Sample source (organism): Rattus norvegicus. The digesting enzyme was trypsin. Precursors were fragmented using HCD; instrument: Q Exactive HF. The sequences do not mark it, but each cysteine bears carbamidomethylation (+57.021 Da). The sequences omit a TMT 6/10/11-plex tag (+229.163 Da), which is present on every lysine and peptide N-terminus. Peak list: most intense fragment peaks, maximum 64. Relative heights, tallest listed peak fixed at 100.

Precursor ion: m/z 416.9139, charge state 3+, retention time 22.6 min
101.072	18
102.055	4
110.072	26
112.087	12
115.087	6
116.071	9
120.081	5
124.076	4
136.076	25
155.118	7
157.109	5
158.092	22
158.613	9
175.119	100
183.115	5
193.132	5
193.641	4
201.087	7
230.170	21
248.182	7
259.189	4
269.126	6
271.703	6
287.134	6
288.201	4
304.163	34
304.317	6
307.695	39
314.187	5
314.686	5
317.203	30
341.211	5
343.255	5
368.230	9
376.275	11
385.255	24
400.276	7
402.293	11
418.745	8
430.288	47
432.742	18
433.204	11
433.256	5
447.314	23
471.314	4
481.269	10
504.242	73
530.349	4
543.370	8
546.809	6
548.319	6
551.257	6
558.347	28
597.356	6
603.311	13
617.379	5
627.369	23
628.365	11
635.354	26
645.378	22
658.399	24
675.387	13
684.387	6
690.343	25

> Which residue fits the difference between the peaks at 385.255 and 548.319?
The gap comes to 163.064. The residue that fits is tyrosine (Y), residue mass 163.063.

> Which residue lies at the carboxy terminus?
R, that is, arginine.

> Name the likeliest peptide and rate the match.
RLDSYPIR [99%]

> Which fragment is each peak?
175.119 = y1; 288.201 = y2; 385.255 = y3; 193.132 = y3++; 548.319 = y4; 635.354 = y5; 193.641 = b1++; 307.695 = b3++; 432.742 = b5++; 481.269 = b6++; 157.109 = y1-H2O; 158.092 = y1-NH3; 368.230 = y3-NH3; 597.356 = b3-NH3; 684.387 = b4-NH3; 112.087 = immonium R-NH3; 136.076 = immonium Y; 230.170 = intact tag

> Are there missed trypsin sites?
1 missed: after R1.

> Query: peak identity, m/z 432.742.
The ion b5++ accounts for m/z 432.742: the first 5 residues (RLDSY), charge 2+.

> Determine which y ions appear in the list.
y1, y2, y3, y4 and y5.